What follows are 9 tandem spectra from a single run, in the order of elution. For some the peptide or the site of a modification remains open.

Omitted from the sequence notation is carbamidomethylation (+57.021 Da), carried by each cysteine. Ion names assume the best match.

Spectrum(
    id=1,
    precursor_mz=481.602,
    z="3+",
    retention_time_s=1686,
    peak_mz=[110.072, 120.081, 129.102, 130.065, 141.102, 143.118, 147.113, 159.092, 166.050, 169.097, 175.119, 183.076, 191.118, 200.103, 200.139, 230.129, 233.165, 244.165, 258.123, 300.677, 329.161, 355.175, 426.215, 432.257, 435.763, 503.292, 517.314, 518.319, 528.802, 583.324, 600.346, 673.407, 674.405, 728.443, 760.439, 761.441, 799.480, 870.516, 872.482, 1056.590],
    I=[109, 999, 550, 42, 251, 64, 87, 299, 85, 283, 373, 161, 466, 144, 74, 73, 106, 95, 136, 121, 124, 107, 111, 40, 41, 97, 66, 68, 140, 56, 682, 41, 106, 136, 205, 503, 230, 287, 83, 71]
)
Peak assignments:
F immonium: 120.081
internal PA-CO: 141.102
W immonium: 159.092
internal PA: 169.097
y1: 175.119
a2: 191.118
internal AK: 200.139
internal AW-CO: 230.129
internal AW: 258.123
y5^2+: 300.677
internal AWA: 329.161
internal PAW: 355.175
internal PAWA: 426.215
y3: 432.257
y8^2+: 435.763
y4: 503.292
y9^2+: 528.802
y5-NH3: 583.324
y5: 600.346
y6: 728.443
y7: 799.480
y8: 870.516
y9: 1056.590
Rank 1: AFPAWAAKPAKD(me)R - likely; or AFPAWAAKPAK(me)DR - long shot
These differ only in where the modification sits.
Protein: Succinate semialdehyde dehydrogenase (SAMN04488557_1913, A0A1I7NF50) | Position in protein: 58-70

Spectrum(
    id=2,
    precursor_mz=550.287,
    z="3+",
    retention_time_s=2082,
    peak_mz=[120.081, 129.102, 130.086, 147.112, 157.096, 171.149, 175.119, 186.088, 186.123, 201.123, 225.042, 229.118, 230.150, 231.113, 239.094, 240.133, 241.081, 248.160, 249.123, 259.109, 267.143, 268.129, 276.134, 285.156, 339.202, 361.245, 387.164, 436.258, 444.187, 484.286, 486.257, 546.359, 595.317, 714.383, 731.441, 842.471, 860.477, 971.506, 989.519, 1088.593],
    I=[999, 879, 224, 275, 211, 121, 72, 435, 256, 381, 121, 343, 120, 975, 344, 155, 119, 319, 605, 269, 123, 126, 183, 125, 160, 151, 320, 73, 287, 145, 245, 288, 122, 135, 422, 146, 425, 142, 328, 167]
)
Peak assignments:
F immonium: 120.081
y1-H2O: 129.102
y1-NH3: 130.086
y1: 147.112
internal GV: 157.096
internal QG: 186.088
internal VT: 201.123
internal VE: 229.118
y2-H2O: 230.150
y2: 248.160
a2: 249.123
b2-H2O: 259.109
internal FQ: 276.134
internal QGV: 285.156
b3-H2O: 387.164
b4-H2O: 444.187
y9-H2O^2+: 486.257
y5: 546.359
y7: 731.441
y8-H2O: 842.471
y8: 860.477
y9-H2O: 971.506
y9: 989.519
y10: 1088.593
Rank 1: EFQGVVEEGQGK(me)VTK - likely

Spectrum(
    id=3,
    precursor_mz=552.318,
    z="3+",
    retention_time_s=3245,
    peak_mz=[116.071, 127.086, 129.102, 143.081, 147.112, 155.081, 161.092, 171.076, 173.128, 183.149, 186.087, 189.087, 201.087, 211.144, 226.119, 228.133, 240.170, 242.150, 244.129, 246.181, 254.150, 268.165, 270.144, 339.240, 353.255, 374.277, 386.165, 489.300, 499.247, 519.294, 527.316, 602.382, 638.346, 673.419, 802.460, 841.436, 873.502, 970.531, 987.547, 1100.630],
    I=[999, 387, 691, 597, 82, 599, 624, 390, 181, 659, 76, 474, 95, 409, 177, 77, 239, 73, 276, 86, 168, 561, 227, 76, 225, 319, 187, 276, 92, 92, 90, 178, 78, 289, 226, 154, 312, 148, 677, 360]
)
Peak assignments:
y1-H2O: 129.102
y1: 147.112
a2: 161.092
b2-H2O: 171.076
b2: 189.087
y2: 246.181
internal VGP: 254.150
internal GPL: 268.165
b3-H2O: 270.144
y3: 374.277
y7: 802.460
y8: 873.502
y9: 987.547
y10: 1100.630
Rank 1: STVGPLINADAIT(fo)KVK - very likely
Formula: C73H127N19O24 | Monoisotopic mass: 1653.9301 Da | Intensity explained: 44% | Residues the ladder does not order: S1-T2, V3-L6, D10-T13

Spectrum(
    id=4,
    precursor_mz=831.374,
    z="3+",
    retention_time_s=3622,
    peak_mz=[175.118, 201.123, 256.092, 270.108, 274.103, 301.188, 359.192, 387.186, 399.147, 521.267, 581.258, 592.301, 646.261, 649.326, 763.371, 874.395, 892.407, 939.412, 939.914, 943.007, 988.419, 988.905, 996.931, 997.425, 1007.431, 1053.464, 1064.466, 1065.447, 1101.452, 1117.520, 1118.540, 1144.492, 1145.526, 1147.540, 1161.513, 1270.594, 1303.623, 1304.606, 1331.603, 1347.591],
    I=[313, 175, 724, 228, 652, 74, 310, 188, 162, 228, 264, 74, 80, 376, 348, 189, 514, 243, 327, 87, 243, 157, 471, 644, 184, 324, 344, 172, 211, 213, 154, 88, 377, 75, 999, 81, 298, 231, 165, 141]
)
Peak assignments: no ion series assigned
Rank 1: no confident match

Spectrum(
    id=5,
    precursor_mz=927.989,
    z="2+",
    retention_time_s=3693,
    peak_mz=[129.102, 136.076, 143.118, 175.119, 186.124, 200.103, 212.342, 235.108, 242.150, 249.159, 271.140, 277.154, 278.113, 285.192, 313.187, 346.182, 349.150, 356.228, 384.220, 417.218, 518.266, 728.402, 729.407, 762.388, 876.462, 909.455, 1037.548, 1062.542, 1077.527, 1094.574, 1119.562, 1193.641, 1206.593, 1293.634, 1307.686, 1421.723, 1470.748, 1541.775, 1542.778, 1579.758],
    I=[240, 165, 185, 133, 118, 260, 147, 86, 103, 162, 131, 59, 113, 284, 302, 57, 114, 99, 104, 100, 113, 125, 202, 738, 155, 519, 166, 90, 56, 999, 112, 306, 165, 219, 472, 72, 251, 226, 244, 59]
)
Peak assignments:
Y immonium: 136.076
y1: 175.119
internal GK: 186.124
b3: 200.103
internal AY: 235.108
internal AGI: 242.150
internal NVG: 271.140
internal YN: 278.113
a4: 285.192
b4: 313.187
y3: 346.182
internal AYN: 349.150
a5: 356.228
b5: 384.220
y4: 417.218
y5: 518.266
y7: 762.388
y8: 909.455
y9: 1037.548
y10: 1094.574
y11: 1193.641
y12: 1307.686
y13: 1470.748
y14: 1541.775
y14 13C: 1542.778
Rank 1: AAGIAYNVGKFPFTANGR with an M+1 precursor - near certain
Formula: C85H128N24O23 | Monoisotopic mass: 1852.9584 Da | Intensity explained: 75% | Residues the ladder does not order: A1-G3, P12-F13, N16-G17

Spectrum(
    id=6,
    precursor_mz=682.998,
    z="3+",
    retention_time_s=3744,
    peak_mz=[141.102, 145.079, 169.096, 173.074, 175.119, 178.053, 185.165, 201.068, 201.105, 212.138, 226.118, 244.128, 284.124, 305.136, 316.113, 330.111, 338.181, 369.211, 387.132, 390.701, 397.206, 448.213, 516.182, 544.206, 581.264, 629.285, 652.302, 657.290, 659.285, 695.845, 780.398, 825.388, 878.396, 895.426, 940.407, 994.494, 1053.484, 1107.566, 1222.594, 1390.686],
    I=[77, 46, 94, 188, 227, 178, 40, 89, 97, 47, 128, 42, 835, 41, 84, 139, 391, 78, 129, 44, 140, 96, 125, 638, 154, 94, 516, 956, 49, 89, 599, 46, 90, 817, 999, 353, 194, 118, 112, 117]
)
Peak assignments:
internal PA-CO: 141.102
internal PA: 169.096
y1: 175.119
internal DK: 244.128
internal PAD: 284.124
y2: 338.181
y6^2+: 390.701
internal GEIP: 397.206
y7^2+: 448.213
b5: 544.206
y4: 581.264
y5: 652.302
b6: 657.290
y12^2+: 695.845
y6: 780.398
b8: 825.388
y7-NH3: 878.396
y7: 895.426
b9: 940.407
y8: 994.494
b10: 1053.484
y9: 1107.566
y10: 1222.594
y12: 1390.686
Rank 1: M(ox)VE(-h2o)GEIPADLVDKANEYR - toss-up; or M(ox)VEGE(-h2o)IPADLVDKANEYR - toss-up
These differ only in where the modification sits.

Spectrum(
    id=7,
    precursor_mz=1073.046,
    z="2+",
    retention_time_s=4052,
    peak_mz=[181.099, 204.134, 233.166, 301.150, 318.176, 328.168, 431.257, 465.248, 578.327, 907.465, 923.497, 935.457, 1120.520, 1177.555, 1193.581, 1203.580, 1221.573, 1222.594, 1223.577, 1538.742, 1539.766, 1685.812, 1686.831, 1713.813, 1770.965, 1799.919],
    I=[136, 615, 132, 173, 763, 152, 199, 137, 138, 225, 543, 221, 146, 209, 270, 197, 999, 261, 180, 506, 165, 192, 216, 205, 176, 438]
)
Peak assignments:
y2: 204.134
y3-NH3: 301.150
y3: 318.176
y4: 431.257
y5: 578.327
a9: 907.465
y8: 923.497
b9: 935.457
b11: 1120.520
a12: 1193.581
b12-H2O: 1203.580
b12: 1221.573
a16: 1685.812
b16: 1713.813
Rank 1: TRASDTFGVNATPTFFINGK with an M+1 precursor - very likely
Formula: C96H146N26O30 | Monoisotopic mass: 2143.0698 Da | Intensity explained: 64% | Protein: DSBA oxidoreductase (HYPDE_37953, N0BAG4) | Position in protein: 192-211 | Residues the ladder does not order: T1-V9, N10-A11, P13-F15, G19-K20

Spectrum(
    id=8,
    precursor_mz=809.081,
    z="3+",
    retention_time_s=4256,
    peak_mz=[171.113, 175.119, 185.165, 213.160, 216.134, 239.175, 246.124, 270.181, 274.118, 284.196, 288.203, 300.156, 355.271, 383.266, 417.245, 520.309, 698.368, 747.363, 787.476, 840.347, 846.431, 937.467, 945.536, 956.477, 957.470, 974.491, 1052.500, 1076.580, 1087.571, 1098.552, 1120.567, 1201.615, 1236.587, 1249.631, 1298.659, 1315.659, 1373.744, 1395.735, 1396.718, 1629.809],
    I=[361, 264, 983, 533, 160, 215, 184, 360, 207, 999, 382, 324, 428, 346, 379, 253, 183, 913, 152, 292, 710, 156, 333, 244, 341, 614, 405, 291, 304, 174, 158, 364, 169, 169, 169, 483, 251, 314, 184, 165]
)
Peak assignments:
a2: 185.165
b2: 213.160
y5: 520.309
y15-NH3^2+: 747.363
y10: 945.536
b10: 1052.500
y11: 1076.580
b12: 1236.587
y14: 1373.744
Rank 1: IVSWATTGVDPSIMGTGPISASKK with a sodium ion in place of a proton (+21.982 Da); the site is not settled - toss-up

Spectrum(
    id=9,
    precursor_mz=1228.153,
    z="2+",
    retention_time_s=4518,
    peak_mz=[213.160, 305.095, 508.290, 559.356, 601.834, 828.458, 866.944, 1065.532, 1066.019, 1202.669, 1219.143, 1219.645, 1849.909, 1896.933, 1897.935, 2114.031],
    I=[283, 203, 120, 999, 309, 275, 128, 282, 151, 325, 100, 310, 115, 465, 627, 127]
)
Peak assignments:
b2: 213.160
y5: 559.356
y8: 828.458
y21^2+: 1065.532
y11: 1202.669
prec-H2O^2+: 1219.143
prec-NH3^2+: 1219.645
b19: 1896.933
b19 13C: 1897.935
Rank 1: VLIPTAENSVGGDAFRPGDVLASR(me) - long shot

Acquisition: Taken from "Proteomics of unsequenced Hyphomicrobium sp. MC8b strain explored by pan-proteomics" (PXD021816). Organism of origin: Hyphomicrobium sp. MC8b. Sample conditions: strain: MC8b; material: cells; medium: mineral minimal medium; time: exponential phase; genome: PRJEB40967. Cleaved with trypsin. Tandem mass spectra were obtained on Q Exactive HF.